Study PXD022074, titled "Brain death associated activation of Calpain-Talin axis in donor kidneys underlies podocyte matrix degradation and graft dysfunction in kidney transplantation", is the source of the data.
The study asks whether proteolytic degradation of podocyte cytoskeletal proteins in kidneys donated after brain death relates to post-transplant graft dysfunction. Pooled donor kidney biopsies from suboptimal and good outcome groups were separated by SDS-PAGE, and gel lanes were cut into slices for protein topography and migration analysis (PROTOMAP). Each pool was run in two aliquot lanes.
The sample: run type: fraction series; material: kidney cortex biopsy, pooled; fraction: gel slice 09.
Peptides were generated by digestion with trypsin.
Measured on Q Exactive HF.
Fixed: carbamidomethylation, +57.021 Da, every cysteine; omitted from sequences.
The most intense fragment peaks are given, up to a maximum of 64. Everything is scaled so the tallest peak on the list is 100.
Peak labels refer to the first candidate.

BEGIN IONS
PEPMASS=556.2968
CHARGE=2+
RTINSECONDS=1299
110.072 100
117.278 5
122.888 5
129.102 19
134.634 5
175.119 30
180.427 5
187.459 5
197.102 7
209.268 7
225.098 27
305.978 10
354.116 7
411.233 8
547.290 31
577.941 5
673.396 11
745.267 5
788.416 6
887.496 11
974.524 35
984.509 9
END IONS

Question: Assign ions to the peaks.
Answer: {"175.119": "y1", "673.396": "y5", "788.416": "y6", "887.496": "y7", "974.524": "y8", "225.098": "b2", "197.102": "a2", "547.290": "precursor-H2O 2+", "110.072": "H immonium"}

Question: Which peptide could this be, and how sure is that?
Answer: HSVDELQKR (near certain, 99%)

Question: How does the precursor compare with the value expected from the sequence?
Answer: That is an error of +0.8 ppm, since the calculated m/z is 556.2964.

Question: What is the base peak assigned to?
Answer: Assignment for m/z 110.072: H immonium, i.e. the immonium ion of histidine.

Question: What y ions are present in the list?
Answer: y1, y5, y6, y7 and y8.

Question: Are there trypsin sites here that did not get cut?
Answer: 1: after K8.